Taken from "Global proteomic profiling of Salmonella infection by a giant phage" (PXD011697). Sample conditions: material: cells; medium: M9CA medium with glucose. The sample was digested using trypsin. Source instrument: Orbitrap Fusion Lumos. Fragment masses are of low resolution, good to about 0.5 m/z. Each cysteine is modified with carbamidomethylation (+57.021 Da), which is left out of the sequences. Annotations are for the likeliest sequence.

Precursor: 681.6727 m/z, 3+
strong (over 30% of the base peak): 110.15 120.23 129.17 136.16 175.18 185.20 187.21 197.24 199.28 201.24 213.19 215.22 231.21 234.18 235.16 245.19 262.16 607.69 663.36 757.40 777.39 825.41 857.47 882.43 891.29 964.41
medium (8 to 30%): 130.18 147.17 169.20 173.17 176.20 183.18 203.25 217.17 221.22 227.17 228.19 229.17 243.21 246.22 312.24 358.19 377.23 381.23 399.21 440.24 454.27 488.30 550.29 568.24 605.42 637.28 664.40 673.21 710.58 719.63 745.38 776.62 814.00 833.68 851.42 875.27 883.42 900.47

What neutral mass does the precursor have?
Computed: 2041.996 Da. Method: (m/z − 1.00728) × 3.

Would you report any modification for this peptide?
Yes. Modification entry: oxidation on M13.

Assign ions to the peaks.
175.18 (y1) | 605.42 (y5) | 851.42 (y7) | 964.41 (y8) | 607.69 (y10(2+)) | 757.40 (y13(2+)) | 814.00 (y14(2+)) | 857.47 (y15(2+)) | 231.21 (b2) | 777.39 (b14(2+)) | 312.24 (b3-H2O) | 399.21 (b4-H2O) | 203.25 (a2) | 110.15 (imm H)

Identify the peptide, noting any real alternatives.
1) ETVSLDALHILVM(ox)DEADR	very strong

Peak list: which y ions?
y1, y5, y7, y8, y10, y13, y14 and y15.

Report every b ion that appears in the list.
b2 and b14.